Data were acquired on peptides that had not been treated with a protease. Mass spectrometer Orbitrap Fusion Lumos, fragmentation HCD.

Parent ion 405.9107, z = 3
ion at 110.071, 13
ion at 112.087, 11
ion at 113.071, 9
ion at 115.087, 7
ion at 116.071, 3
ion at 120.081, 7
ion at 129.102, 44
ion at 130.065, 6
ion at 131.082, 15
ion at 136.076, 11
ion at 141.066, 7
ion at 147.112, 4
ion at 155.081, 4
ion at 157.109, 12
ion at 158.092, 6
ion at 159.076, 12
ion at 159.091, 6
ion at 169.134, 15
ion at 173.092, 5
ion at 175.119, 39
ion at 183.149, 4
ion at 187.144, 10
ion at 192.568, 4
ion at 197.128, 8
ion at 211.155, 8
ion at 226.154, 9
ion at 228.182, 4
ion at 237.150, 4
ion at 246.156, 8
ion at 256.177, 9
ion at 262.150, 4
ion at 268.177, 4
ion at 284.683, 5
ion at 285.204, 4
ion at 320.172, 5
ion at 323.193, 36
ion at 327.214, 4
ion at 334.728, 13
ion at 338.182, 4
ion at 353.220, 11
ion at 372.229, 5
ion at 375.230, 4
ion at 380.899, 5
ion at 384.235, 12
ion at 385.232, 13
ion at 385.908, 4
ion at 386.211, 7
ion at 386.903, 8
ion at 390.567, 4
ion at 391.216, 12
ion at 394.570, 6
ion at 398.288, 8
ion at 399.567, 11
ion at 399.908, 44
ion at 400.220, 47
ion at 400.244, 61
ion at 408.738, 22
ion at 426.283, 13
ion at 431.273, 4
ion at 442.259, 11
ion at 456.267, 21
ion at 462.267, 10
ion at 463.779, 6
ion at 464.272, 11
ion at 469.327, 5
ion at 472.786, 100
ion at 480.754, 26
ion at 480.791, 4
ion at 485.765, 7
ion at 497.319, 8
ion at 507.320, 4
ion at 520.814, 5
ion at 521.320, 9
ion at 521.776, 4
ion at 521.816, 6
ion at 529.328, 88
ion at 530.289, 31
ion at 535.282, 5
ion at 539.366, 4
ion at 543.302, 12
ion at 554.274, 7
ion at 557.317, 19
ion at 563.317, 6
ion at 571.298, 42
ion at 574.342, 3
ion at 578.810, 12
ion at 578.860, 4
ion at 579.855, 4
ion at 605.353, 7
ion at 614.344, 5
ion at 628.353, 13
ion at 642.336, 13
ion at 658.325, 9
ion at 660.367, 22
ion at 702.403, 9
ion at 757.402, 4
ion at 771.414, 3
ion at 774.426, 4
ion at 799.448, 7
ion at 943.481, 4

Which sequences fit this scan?
GTLKRPTSLSR
Estimated confidence: high, 99%

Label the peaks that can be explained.
m/z 112.087: imm. R-NH3
m/z 131.082: a2
m/z 141.066: b2-H2O
m/z 157.109: y1-H2O
m/z 158.092: y1-NH3
m/z 159.076: b2
m/z 175.119: y1
m/z 262.150: y2
m/z 353.220: y9+++
m/z 386.903: y10+++
m/z 398.288: internal-LKR
m/z 399.908: parent-H2O+++
m/z 400.244: parent-H2O+++ M+1
m/z 408.738: y7++
m/z 462.267: y4
m/z 463.779: y8-H2O++
m/z 464.272: y8-NH3++
m/z 472.786: y8++
m/z 520.814: y9-NH3++
m/z 529.328: y9++
m/z 563.317: y5
m/z 579.855: y10++
m/z 660.367: y6
m/z 799.448: y7-NH3